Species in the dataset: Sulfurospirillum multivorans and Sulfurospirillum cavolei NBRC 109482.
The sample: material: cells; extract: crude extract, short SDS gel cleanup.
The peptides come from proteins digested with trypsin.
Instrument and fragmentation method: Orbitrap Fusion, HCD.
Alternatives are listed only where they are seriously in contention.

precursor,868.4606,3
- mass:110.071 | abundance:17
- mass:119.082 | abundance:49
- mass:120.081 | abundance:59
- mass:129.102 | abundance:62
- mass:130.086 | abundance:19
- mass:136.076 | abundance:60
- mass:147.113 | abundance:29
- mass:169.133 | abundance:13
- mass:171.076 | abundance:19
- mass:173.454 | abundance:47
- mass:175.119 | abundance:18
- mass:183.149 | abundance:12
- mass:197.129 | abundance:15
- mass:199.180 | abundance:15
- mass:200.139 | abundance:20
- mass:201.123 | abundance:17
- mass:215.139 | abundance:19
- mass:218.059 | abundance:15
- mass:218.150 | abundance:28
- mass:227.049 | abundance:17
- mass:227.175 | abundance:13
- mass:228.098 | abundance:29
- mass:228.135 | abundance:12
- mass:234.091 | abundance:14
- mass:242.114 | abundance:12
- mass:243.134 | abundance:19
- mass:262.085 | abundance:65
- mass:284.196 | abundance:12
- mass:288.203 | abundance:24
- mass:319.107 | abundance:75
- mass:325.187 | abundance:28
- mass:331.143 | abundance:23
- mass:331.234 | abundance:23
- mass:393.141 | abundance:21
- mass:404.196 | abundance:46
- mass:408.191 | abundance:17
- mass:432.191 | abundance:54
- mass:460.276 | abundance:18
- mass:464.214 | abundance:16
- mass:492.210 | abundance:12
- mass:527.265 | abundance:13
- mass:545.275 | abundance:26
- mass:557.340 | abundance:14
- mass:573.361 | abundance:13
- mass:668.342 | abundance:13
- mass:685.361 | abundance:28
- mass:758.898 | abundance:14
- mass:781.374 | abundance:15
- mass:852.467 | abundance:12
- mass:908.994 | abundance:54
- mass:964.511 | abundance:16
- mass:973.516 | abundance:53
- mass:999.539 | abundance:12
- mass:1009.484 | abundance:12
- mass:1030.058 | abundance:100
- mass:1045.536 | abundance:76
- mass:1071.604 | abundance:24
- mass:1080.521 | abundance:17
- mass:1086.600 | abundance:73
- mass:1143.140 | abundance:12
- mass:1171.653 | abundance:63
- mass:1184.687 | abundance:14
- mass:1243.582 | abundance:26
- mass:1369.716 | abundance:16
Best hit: TC[+57.0215]GLIIEFQNDKIEQLQLEIAK [99%]
Formula: C115H191N29O37S | Calculated mass: 2602.3676 Da | Precursor error: -2.9 ppm | Explained intensity: 62% | Bonds covered: 13 of 21 | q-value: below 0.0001 | Taxon: Sulfurospirillum multivorans
Peak identities: 147.113 y(1); 218.150 y(2); 331.234 y(3); 460.276 y(4); 573.361 y(5); 1071.604 y(9); 1184.687 y(10); 908.994 y(15)^2; 973.516 y(16)^2; 1030.058 y(17)^2; 1086.600 y(18)^2; 1143.140 y(19)^2; 1171.653 y(20)^2; 262.085 b(2); 319.107 b(3); 432.191 b(4); 545.275 b(5); 129.102 y(1)-H2O; 130.086 y(1)-NH3; 200.139 y(2)-H2O; 201.123 y(2)-NH3; 964.511 y(16)-H2O^2; 527.265 b(5)-H2O; 234.091 a(2); 404.196 a(4); 199.180 internal LI-CO; 215.139 internal IE-CO; 218.059 internal C[+57.0215]G; 227.175 internal LI; 243.134 internal IE; 284.196 internal GLI; 331.143 internal C[+57.0215]GL; 120.081 F immonium